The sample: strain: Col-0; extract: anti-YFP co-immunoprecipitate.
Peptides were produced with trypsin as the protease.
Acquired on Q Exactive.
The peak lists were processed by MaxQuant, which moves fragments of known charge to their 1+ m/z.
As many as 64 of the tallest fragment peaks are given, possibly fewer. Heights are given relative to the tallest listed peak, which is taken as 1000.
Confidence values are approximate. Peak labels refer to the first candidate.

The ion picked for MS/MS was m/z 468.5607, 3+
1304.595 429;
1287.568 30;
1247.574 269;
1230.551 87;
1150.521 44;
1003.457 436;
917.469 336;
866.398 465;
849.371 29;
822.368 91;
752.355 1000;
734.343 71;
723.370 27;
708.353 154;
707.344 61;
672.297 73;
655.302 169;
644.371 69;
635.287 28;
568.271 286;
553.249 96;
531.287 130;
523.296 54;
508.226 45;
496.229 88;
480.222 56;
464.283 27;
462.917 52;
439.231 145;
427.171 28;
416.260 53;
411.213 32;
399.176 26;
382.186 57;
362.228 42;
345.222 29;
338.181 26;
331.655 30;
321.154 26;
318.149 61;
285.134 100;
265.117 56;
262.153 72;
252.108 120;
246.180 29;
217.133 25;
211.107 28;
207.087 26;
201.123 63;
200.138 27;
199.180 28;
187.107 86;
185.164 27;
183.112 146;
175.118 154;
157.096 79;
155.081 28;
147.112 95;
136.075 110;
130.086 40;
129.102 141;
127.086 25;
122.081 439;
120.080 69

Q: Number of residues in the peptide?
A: Number of residues: 12.

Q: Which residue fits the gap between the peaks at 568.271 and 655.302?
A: The step is 87.031; serine (S) has residue mass 87.032 and matches it.

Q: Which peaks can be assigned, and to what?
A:
  175.12 y1
  338.18 y2
  439.23 y3
  568.27 y4
  655.30 y5
  752.36 y6
  866.40 y7
  1003.46 y8
  1150.52 y9
  1247.57 y10
  1304.60 y11
  157.10 b2
  321.15 y2-NH3
  734.34 y6-H2O
  849.37 y7-NH3
  1230.55 y10-NH3
  1287.57 y11-NH3
  635.29 b6-NH3
  318.15 b6-NH3(2+)
  129.10 a2
  127.09 int(GP-CO)
  155.08 int(GP)
  252.11 int(HN)
  265.12 int(TY)
  285.13 int(FH)
  382.19 int(PFH)
  399.18 int(FHN)
  496.23 int(PFHN)
  120.08 immonium F
  136.08 immonium Y

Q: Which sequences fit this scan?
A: VGPFHNPSETYR (0.99)

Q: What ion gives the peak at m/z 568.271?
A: Ion y4 is the peak at m/z 568.271: the last 4 residues (ETYR), charge 1+.

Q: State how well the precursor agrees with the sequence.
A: The error is -1.9 ppm relative to the theoretical m/z of 468.5616.

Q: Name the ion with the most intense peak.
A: m/z 752.355 is assigned as y6, that is, the last 6 residues (PSETYR), charge 1+.